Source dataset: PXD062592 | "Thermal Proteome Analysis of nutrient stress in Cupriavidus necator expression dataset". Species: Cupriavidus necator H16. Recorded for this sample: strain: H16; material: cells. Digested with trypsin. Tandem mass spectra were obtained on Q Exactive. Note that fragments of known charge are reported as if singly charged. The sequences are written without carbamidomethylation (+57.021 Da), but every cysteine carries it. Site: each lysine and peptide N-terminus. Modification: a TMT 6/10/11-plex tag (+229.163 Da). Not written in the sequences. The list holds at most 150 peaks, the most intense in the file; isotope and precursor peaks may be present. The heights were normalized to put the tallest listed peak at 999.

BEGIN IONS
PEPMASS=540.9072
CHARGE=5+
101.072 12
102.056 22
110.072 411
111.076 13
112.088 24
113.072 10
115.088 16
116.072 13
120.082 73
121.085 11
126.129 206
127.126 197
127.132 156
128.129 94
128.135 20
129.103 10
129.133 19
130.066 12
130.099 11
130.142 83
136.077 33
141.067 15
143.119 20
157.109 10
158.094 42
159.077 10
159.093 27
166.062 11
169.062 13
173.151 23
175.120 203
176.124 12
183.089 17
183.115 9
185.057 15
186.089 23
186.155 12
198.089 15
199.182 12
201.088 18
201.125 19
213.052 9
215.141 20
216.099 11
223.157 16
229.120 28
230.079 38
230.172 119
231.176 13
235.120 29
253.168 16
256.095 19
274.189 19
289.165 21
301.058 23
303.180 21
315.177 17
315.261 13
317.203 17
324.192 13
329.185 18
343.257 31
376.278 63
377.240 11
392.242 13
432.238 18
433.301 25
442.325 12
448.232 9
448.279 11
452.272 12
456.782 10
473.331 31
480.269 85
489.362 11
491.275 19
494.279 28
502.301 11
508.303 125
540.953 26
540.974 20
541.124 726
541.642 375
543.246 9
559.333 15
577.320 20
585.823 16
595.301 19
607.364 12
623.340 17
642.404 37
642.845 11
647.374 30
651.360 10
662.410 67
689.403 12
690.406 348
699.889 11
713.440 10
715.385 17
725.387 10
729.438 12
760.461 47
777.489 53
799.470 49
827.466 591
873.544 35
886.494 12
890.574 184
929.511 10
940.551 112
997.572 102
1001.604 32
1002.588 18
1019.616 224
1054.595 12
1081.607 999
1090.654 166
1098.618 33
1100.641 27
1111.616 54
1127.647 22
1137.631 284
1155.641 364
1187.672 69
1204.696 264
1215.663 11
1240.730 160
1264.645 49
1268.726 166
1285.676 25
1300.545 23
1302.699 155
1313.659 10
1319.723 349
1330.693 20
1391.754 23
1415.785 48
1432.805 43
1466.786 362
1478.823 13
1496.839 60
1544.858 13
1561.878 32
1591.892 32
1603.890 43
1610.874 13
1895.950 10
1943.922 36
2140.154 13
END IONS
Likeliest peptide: SYPIHIGTGLLDNAELLRPHVR, 99%
PTMs: only the fixed ones
Elemental formula: C119[13C]4H199N34[15N]O33
Monoisotopic mass: 2699.5074 Da
Cleavages seen: 19 of 21
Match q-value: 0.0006
Source protein: 3-dehydroquinate synthase (aroB, Q0K669)
Taxon: Cupriavidus necator
Measured neutral mass: 2699.500 Da
Assignments:
  175.120 y1
  274.189 y2
  508.303 y4
  777.489 y6
  890.574 y7
  1019.616 y8
  1090.654 y9
  1204.696 y10
  1319.723 y11
  1432.805 y12
  317.203 b1
  480.269 b2
  577.320 b3
  690.406 b4
  827.466 b5
  940.551 b6
  997.572 b7
  1098.618 b8
  1155.641 b9
  1268.726 b10
  1496.839 b12
  1610.874 b13
  157.109 y1-H2O
  158.094 y1-NH3
  491.275 y4-NH3
  647.374 y5-NH3
  324.192 y5-NH3++
  760.461 y6-NH3
  873.544 y7-NH3
  1001.604 y8-H2O
  1002.588 y8-NH3
  1187.672 y10-NH3
  1302.699 y11-NH3
  651.360 y11-H2O++
  1415.785 y12-NH3
  1137.631 b9-H2O
  1478.823 b12-H2O
  452.272 a2
  662.410 a4
  799.470 a5
  1127.647 a9
  1240.730 a10
  141.067 int(GT-H2O)
  159.077 int(GT)
  186.089 int(NA)
  198.089 int(GTG-H2O)
  201.088 int(AE)
  201.125 int(LD-CO)
  216.099 int(GTG)
  229.120 int(LD)
  230.079 int(DN)
  235.120 int(PH)
  329.185 int(IGTG)
  102.056 E immonium
  110.072 H immonium
  112.088 R-NH3 immonium
  136.077 Y immonium
  230.172 tag ion
  126.129 tag reporter
  127.126 tag reporter
  127.132 tag reporter
  128.129 tag reporter
  128.135 tag reporter
  129.133 tag reporter
  130.142 tag reporter
  111.076 H immonium isotope
  176.124 y1 isotope
  231.176 tag ion isotope